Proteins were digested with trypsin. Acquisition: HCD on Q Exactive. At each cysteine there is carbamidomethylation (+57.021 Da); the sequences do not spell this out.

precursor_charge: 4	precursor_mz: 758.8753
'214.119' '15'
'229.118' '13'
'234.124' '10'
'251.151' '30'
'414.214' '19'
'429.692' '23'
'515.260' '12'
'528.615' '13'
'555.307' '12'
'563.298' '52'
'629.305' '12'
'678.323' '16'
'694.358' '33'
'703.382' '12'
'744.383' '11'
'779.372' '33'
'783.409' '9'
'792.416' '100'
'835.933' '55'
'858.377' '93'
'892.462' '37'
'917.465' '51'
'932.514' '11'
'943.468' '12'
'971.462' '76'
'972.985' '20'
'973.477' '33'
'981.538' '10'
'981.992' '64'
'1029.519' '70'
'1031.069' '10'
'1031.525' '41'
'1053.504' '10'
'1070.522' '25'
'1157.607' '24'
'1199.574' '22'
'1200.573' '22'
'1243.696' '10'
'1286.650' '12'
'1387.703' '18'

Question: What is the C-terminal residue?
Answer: Arginine (R)

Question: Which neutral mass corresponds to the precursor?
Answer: First m/z − 1.00728, then × 4: 3031.472 Da.

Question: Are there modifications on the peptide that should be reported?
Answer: No, nothing to report.

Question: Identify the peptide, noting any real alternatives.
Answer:
  IHYSQNDLVEYSPVTEKHLTDGMTVR 0.99

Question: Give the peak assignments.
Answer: 563.298 y5 | 678.323 y6 +D | 779.372 y7 +T | 892.462 y8 +L | 1029.519 y9 +H | 515.260 y9^2 | 1157.607 y10 +K | 1286.650 y11 +E | 1387.703 y12 +T | 694.358 y12^2 | 792.416 y14^2 +PV | 528.615 y14^3 | 835.933 y15^2 +S | 917.465 y16^2 +Y | 981.992 y17^2 +E | 1031.525 y18^2 +V | 251.151 b2 +IH | 414.214 b3 +Y | 629.305 b5 +SQ | 858.377 b7 +ND | 429.692 b7^2 | 971.462 b8 +L | 1070.522 b9 +V | 1199.574 b10 +E | 783.409 y14-H2O^2 | 972.985 y17-H2O^2 | 973.477 y17-NH3^2 | 1053.504 b9-NH3 | 943.468 a8 | 229.118 int(DL) | 1200.573 b10+i

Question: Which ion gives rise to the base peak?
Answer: m/z 792.416 is labelled y14^2, which refers to the last 14 residues (PVTEKHLTDGMTVR), charge 2+.

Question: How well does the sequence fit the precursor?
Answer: The calculated value is m/z 758.8750, and the resulting error is +0.4 ppm.

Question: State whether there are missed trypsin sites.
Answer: Number missed: 1, directly after K17.

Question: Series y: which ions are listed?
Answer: y5, y6, y7, y8, y9, y10, y11, y12, y14, y15, y16, y17 and y18.